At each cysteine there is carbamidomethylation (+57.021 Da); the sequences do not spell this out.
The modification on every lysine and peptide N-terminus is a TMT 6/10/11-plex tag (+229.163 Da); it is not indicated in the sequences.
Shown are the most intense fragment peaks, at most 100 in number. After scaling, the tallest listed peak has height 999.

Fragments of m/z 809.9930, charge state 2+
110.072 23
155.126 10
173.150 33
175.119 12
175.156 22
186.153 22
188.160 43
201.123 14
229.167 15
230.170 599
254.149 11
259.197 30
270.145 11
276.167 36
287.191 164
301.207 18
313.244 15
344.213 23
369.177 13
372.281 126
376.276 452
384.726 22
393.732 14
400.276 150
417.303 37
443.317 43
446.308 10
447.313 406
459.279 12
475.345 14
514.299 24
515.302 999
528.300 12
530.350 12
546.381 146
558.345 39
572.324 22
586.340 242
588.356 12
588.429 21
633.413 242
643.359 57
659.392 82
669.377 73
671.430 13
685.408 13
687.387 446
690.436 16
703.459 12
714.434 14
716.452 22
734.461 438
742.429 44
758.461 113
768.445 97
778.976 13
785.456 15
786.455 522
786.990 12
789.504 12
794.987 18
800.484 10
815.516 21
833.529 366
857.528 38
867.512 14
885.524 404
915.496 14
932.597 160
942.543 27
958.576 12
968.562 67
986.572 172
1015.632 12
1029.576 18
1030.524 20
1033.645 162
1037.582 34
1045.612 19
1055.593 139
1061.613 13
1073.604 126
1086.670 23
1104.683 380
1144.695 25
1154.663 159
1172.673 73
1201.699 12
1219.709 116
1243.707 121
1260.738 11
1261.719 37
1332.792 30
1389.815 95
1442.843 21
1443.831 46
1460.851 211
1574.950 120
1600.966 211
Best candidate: GLDATVVTSVAK
Certainty: 99%
Mods: only the fixed ones
Theoretical neutral mass: 1617.9707 Da
Precursor error: +0.5 ppm
Explained intensity: 82%
Backbone bonds with an ion: 11 of 11
Protein match: Alcohol dehydrogenase (adh, Q99W07)
Residues: 230-241
Precursor neutral mass: 1617.971 Da
Residues whose order the peaks leave open: none
Marked peaks: 376.28 y1 | 447.31 y2 | 546.38 y3 | 633.41 y4 | 734.46 y5 | 833.53 y6 | 932.60 y7 | 1033.65 y8 | 1104.68 y9 | 1219.71 y10 | 1332.79 y11 | 287.19 b1 | 400.28 b2 | 515.30 b3 | 586.34 b4 | 687.39 b5 | 786.46 b6 | 885.52 b7 | 986.57 b8 | 1073.60 b9 | 1172.67 b10 | 1243.71 b11 | 716.45 y5-H2O | 815.52 y6-H2O | 1015.63 y8-H2O | 1086.67 y9-H2O | 1201.70 y10-H2O | 669.38 b5-H2O | 768.45 b6-H2O | 867.51 b7-H2O | 968.56 b8-H2O | 1055.59 b9-H2O | 1154.66 b10-H2O | 259.20 a1 | 372.28 a2 | 558.35 a4 | 659.39 a5 | 758.46 a6 | 857.53 a7 | 958.58 a8 | 1045.61 a9 | 201.12 int. TV | 230.17 whole tag

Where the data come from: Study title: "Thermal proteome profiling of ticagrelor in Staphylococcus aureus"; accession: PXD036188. Organism: Staphylococcus aureus. Cells or lysate treated with ticagrelor doses, heated across a temperature range; soluble protein collected, processed by modified SP3, trypsin-digested, TMT-labelled, analysed by shotgun LC-MS/MS on a Q Exactive Orbitrap. The sample: tmt mix: ticagrelor doses and temperatures (2D thermal proteome profiling). Proteolytic enzyme: trypsin. Recorded on Q Exactive.